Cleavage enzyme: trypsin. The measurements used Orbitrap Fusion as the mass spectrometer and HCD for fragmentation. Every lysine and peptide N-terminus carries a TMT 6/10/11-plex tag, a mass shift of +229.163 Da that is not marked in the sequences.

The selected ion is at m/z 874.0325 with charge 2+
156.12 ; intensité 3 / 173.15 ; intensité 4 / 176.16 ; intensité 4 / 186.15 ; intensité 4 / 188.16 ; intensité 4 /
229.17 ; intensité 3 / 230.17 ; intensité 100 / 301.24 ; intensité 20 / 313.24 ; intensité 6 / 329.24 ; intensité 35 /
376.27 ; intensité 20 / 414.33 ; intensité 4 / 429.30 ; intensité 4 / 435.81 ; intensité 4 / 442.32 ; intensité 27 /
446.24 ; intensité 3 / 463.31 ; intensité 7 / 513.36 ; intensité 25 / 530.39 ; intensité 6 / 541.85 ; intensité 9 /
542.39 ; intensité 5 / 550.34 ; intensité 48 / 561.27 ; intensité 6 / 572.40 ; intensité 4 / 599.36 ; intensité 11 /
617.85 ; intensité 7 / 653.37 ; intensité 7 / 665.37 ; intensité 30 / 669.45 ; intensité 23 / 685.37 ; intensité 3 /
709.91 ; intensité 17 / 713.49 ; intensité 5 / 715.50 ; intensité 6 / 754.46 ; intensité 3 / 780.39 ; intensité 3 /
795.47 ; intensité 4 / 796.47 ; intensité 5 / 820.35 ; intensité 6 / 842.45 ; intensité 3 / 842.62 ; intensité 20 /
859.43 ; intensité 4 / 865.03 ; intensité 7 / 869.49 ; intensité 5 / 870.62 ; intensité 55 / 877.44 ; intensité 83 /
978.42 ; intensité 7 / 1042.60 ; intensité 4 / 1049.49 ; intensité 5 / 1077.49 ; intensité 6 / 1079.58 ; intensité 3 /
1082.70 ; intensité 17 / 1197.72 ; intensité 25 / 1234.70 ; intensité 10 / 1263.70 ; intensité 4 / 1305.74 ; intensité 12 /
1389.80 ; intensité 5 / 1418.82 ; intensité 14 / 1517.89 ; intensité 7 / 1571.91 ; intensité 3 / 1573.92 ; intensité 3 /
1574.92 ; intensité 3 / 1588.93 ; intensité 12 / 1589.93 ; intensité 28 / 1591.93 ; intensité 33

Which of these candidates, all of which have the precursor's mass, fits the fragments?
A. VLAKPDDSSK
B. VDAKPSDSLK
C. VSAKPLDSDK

Result: A, VLAKPDDSSK. b and y ions matched to peaks: 20 for A, 4 for B and 4 for C.

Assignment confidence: 99%
Identified fragments:
230.17 intact tag
877.44 y6
870.62 b4
550.34 y3
329.24 b1
665.37 y4
442.32 b2
513.36 b3
1197.72 b7
842.62 a4
301.24 a1
376.27 y1
1082.70 b6
709.91 y9^2+
1418.82 y9
1305.74 y8
599.36 b7^2+
1234.70 y7
541.85 b6^2+
653.37 y8^2+
617.85 y7^2+
865.03 precursor-18^2+
463.31 y2
542.39 internal LAK
859.43 y6-18
429.30 internal AK
414.33 a2
780.39 y5
685.37 internal KPDD